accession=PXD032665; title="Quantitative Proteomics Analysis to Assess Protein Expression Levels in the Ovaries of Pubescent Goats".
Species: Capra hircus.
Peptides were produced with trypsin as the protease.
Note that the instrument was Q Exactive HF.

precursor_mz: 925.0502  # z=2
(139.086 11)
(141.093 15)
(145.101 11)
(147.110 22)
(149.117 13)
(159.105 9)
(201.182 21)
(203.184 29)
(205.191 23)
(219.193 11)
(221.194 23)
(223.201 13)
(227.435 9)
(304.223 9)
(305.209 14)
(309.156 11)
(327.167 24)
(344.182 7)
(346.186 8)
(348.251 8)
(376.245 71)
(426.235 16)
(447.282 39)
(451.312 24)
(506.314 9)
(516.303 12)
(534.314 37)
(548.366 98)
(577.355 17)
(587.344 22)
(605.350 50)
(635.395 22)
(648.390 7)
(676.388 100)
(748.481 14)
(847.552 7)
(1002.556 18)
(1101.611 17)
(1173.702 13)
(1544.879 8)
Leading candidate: [iTRAQ8plex]-AASAAPTQVLSPK[iTRAQ8plex] - 99%
Elemental formula: C68[13C]14H141N21[15N]2O24
Neutral mass: 1848.086 Da
Residues whose order the peaks leave open: P6-Q8
Ions assigned: y1 = 451.312, y2 = 548.366, y3 = 635.395, y4 = 748.481, y5 = 847.552, y8 = 1173.702, b1 = 376.245, b2 = 447.282, b3 = 534.314, b4 = 605.350, b5 = 676.388, b9 = 1101.611, b3-18 = 516.303, b4-18 = 587.344, a1 = 348.251, a3 = 506.314, a4 = 577.355, a5 = 648.390, cleaved tag = 305.209